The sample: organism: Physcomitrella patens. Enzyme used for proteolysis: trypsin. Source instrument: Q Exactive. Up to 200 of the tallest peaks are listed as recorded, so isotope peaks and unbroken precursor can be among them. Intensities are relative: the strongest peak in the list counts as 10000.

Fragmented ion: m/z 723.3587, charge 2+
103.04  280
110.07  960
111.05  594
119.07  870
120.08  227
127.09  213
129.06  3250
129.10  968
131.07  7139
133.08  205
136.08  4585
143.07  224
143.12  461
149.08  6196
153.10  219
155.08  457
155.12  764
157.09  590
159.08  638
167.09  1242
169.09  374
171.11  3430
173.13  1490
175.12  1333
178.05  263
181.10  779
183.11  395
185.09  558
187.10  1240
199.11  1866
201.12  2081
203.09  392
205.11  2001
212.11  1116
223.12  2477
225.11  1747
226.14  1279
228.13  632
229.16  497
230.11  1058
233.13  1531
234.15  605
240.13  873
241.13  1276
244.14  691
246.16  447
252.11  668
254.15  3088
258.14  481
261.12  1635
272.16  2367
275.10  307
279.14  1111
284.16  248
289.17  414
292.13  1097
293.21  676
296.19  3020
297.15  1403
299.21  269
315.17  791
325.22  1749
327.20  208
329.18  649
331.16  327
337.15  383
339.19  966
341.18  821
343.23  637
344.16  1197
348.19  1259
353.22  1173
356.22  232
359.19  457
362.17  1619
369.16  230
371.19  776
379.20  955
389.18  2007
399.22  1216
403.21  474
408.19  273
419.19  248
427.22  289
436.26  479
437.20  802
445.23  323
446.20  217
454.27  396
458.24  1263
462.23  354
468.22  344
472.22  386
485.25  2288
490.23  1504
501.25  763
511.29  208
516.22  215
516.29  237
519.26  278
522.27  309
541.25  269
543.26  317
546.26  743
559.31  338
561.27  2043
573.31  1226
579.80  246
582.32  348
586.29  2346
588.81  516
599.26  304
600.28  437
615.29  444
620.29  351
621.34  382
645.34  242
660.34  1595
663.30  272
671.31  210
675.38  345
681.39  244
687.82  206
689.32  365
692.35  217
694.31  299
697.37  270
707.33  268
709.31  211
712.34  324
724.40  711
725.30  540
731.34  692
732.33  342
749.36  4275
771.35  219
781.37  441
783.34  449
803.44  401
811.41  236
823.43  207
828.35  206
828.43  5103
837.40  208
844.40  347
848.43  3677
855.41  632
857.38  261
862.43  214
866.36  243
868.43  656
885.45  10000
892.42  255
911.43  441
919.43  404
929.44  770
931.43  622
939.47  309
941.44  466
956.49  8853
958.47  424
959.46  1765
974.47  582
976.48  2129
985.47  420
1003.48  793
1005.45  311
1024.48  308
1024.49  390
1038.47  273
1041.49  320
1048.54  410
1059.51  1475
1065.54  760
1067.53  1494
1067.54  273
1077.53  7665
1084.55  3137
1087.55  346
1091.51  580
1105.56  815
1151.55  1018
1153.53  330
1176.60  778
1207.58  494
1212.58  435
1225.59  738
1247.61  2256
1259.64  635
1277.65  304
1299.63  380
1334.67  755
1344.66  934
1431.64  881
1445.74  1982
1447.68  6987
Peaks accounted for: 175.12 -> y1 | 403.21 -> y3 | 516.29 -> y4 | 573.31 -> y5 | 660.34 -> y6 | 828.43 -> y8 | 885.45 -> y9 | 956.49 -> y10 | 1084.55 -> y11 | 1247.61 -> y12 | 1344.66 -> y13 | 199.11 -> b2 | 362.17 -> b3 | 490.23 -> b4 | 811.41 -> y8-NH3 | 868.43 -> y9-NH3 | 939.47 -> y10-NH3 | 1067.53 -> y11-NH3 | 181.10 -> b2-H2O | 344.16 -> b3-H2O | 472.22 -> b4-H2O | 543.26 -> b5-H2O | 600.28 -> b6-H2O | 855.41 -> b9-H2O | 171.11 -> a2 | 462.23 -> a4 | 240.13 -> SGI-H2O internal | 258.14 -> SGI internal | 297.15 -> AGPA internal | 329.18 -> ASGI internal | 389.18 -> PYQ internal | 136.08 -> imm(Y)
Top candidate: TPYQAGPASGINNR
Estimated probability: 99%
Formula: C61H96N20O21
Monoisotopic mass: 1444.7059 Da
Precursor mass error: -2.1 ppm
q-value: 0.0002
Order not shown by the fragments: P7-A8